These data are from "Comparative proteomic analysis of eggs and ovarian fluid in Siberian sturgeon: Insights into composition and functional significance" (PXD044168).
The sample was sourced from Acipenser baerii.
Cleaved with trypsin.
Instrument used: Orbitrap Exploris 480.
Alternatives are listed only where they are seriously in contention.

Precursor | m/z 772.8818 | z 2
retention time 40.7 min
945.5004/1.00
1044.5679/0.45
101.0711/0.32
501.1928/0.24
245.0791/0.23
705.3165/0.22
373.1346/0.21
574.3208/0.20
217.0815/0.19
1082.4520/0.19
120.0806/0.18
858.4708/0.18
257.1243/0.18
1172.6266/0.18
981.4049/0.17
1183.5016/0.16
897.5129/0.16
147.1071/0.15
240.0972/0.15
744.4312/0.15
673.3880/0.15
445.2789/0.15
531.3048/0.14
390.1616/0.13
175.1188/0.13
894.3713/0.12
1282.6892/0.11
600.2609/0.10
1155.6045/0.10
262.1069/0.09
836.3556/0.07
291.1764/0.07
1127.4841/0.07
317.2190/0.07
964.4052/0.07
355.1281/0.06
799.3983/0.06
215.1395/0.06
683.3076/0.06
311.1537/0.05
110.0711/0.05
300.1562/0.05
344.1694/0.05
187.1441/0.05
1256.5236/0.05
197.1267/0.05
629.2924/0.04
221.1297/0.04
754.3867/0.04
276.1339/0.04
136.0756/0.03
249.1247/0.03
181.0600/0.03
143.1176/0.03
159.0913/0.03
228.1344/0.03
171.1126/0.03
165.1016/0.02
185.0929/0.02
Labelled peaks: 317.2190 [y(3) +AVK]; 445.2789 [y(4) +Q]; 574.3208 [y(5) +E]; 673.3880 [y(6) +V]; 744.4312 [y(7) +A]; 858.4708 [y(8) +N]; 945.5004 [y(9) +S]; 1044.5679 [y(10) +V]; 1172.6266 [y(11) +Q]; 245.0791 [b(2) +DE]; 373.1346 [b(3) +Q]; 501.1928 [b(4) +Q]; 600.2609 [b(5) +V]; 1155.6045 [y(11)-NH3]; 1282.6892 [y(12)-H2O]; 355.1281 [b(3)-H2O]; 217.0815 [a(2)]; 143.1176 [int AV-CO]; 171.1126 [int AV]; 228.1344 [int QV]; 257.1243 [int QQ]; 300.1562 [int AVE]; 101.0711 [immonium Q]
Peptide matches:
#1 DEQQVSNAVEQAVK (99%)
Modified residues: none
Elemental formula: C63H105N19O26
Monoisotopic mass: 1543.7478 Da
Precursor error: +0.8 ppm
Protein: Hydroxysteroid dehydrogenase-like protein 2 (hsdl2, A0AAD8LVH7)
Protein positions: 77-90
Order taken from the database: D1-E2, A12-K14